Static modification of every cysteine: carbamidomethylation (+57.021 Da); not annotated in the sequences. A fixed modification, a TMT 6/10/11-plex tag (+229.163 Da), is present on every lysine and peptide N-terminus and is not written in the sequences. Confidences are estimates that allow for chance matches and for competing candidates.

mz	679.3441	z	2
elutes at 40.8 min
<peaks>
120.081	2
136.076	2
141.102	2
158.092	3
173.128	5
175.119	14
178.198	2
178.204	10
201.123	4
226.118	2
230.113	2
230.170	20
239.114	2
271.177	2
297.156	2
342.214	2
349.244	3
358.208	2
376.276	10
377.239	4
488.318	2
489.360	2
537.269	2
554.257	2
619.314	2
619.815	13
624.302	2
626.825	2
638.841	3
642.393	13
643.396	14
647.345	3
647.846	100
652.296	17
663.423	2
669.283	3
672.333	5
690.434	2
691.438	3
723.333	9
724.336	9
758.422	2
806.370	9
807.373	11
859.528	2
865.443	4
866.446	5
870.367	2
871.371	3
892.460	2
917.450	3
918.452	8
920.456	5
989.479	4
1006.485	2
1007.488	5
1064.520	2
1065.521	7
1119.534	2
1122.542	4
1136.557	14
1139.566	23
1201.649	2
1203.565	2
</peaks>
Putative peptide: FCDAM(+15.99)ISIR (probable)
Elemental formula: C55[13C]4H97N14[15N]O17S2
Backbone bonds with an ion: 6 of 8
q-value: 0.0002
From protein: Glycine dehydrogenase (decarboxylating), mitochondrial (Gldc, Q91W43)
Protein positions: 924-932
Ion assignments: {"175.119": "y1+", "488.318": "y4+", "377.239": "b1+", "537.269": "b2+", "652.296": "b3+", "723.333": "b4+", "870.367": "b5+", "158.092": "y1-NH3+", "271.177": "y2-NH3+", "358.208": "y3-NH3+", "642.393": "y6-CH4SO+", "917.450": "y8-CH4SO+", "806.370": "b5-CH4SO+", "1006.485": "b7-CH4SO+", "349.244": "a1+", "624.302": "a3+", "647.345": "parent-CH4SO++", "120.081": "immonium F", "230.170": "tag ion"}

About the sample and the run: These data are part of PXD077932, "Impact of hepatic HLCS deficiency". Organism: Mus musculus. Recorded for this sample: run type: fraction series; material: liver; genotype: Hlcs floxed; time: 24 h fasted; tmt mix: eGFP-injected control and iCre-injected Hlcs liver knockout; fraction: 2. Digestion enzyme: trypsin. Fragment spectra were generated by HCD and measured on Orbitrap Fusion Lumos.